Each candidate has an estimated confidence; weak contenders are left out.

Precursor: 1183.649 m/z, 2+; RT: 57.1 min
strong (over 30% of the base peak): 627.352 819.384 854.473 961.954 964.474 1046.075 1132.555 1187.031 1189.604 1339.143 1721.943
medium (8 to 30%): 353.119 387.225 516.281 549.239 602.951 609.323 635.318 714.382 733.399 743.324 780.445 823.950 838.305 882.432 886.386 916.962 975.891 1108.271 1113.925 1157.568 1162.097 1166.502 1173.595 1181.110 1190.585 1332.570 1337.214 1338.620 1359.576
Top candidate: YIPASISPENTLLIAGKPNPSIA [tentative]
Ions assigned: [(387.225, "y4"), (627.352, "b6-H2O"), (714.382, "b7-H2O"), (854.473, "y9"), (1173.595, "b11"), (1721.943, "y17")]

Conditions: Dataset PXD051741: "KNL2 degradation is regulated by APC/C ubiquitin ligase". Organism of origin: Arabidopsis thaliana. The sample: extract: IgG bead affinity purification, in-gel tryptic digest. Peptides were generated by digestion with trypsin. These spectra were measured on maXis.